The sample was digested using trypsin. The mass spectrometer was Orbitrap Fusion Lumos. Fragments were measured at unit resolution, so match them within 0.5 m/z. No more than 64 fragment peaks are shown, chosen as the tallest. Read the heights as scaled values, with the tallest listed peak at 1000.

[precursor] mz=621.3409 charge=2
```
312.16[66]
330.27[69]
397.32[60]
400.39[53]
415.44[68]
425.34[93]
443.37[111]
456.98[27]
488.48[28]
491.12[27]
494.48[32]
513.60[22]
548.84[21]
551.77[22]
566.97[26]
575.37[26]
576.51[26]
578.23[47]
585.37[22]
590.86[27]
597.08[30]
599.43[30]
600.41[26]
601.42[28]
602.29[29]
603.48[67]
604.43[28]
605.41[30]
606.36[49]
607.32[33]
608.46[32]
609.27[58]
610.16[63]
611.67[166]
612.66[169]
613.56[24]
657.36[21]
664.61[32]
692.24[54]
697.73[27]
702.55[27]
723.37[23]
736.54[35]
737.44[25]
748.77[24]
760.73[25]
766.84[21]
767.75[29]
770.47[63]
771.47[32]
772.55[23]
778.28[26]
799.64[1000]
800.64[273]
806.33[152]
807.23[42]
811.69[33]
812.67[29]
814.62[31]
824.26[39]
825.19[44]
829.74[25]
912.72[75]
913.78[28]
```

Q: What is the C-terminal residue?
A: That is arginine (R).

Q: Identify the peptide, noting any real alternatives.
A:
1. ESLLPDVDVVR (95%)

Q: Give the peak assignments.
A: 330.27 b3, 415.44 a4, 425.34 b4-H2O, 443.37 b4, 488.48 y4, 612.66 precursor-H2O++, 702.55 y6, 736.54 b7-H2O, 799.64 y7, 800.64 y7 13C, 912.72 y8, 913.78 y8 13C

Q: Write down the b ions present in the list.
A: b3 and b4.

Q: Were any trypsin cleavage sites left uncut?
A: Zero.

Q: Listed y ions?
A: y4, y6, y7 and y8.

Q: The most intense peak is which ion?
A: m/z 799.64 corresponds to y7, i.e. the last 7 residues (PDVDVVR), charge 1+.